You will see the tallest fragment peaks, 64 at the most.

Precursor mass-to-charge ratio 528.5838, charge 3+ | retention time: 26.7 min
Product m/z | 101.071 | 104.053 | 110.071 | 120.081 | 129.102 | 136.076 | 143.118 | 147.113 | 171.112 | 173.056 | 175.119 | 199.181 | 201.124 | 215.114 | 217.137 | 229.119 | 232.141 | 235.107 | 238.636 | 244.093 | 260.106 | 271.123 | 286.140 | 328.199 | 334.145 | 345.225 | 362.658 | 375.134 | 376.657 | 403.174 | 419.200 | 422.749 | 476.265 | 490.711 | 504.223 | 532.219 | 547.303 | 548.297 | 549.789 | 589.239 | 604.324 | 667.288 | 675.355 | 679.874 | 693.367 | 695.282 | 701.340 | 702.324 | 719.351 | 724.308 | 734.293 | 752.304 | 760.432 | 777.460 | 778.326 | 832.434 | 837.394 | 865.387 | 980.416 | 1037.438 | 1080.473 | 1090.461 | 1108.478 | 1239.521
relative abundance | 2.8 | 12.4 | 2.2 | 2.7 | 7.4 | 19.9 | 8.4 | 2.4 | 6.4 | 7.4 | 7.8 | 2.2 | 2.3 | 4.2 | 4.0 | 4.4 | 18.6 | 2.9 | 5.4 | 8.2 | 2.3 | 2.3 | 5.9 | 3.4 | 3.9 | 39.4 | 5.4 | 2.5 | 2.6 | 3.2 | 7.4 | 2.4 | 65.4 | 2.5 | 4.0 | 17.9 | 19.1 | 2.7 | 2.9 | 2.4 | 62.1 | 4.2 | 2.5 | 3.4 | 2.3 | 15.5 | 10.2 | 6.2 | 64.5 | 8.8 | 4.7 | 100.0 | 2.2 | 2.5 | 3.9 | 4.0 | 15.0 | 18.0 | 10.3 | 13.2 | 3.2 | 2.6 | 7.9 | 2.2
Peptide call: MRDEYGLDGAMIGR, probability 99%
Precursor error: +4.0 ppm
Explained intensity: 90%
Species: Cellulophaga lytica
Stretches of unproven order: M1-D3
Identified fragments: b6 = 752.30, y4 = 476.27, y7 = 719.35, y6 = 604.32, y3 = 345.23, immonium Y = 136.08, y5 = 547.30, y2 = 232.14, b7 = 865.39, b4 = 532.22, b5 = 695.28, a7 = 837.39, b9 = 1037.44, immonium M = 104.05, b8 = 980.42, y7-H2O = 701.34, a6 = 724.31, internal-GL-CO = 143.12, internal-DGA = 244.09, b10 = 1108.48, y1 = 175.12, internal-DG = 173.06, internal-GL = 171.11, y7-NH3 = 702.32, internal-GLD = 286.14, y4 2+ = 238.64, b6-H2O = 734.29, internal-LD = 229.12, y2-NH3 = 215.11, a5 = 667.29, y8 = 832.43, a4 = 504.22, y3-NH3 = 328.20, a10 = 1080.47, b3 = 403.17, b10-H2O = 1090.46, b6 2+ = 376.66, internal-DGAM = 375.13, b8 2+ = 490.71, internal-LD-CO = 201.12, internal-GAM = 260.11, b2-NH3 = 271.12, b11 = 1239.52

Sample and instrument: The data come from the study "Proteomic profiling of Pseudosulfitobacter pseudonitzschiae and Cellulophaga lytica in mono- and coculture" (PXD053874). Species in the dataset: Cellulophaga lytica and Pseudosulfitobacter pseudonitzschiae. The sample: material: cells from agar colonies; medium: RMAR agar (1.2% agar). Proteins were cut into peptides with trypsin. How were the spectra acquired? On Orbitrap Exploris 480, using HCD.